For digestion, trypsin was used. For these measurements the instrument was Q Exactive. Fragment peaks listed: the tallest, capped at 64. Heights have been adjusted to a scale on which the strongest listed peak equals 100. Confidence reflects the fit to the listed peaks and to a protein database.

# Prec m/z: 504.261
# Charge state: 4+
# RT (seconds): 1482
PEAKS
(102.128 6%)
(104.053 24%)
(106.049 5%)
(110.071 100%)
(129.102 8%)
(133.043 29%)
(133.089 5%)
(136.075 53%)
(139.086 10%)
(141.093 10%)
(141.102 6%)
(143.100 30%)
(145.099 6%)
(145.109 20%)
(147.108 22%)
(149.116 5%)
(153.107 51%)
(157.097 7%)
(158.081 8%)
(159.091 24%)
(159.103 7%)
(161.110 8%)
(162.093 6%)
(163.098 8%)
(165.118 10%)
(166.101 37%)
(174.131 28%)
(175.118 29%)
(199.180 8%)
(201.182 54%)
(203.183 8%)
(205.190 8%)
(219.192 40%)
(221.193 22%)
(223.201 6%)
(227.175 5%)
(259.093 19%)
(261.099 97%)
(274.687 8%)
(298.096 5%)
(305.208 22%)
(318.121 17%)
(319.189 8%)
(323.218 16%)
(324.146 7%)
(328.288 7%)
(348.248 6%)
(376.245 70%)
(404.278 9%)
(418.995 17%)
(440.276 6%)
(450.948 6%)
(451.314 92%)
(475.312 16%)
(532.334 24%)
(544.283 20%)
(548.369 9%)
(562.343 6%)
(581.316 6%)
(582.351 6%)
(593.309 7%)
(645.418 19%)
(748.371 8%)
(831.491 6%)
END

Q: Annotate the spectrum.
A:
451.314 y1+
582.351 y2+
376.245 b1+
475.312 b2+
532.334 b3+
645.418 b4+
831.491 b5+
593.309 b8++
348.248 a1+
104.053 imm M
110.071 imm H
133.043 imm C(cam)
159.091 imm W
305.208 whole tag

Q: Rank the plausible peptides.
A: {"(itraq8)-AVGIWHC(cam)GSC(cam)MK(itraq8)": "99%"}

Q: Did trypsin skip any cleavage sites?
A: No.

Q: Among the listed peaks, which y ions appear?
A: y1 and y2.

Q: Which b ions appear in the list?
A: b1, b2, b3, b4, b5 and b8.

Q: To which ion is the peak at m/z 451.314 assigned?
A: mz=451.314; ion=y1+; description=the last residue (K), charge 1+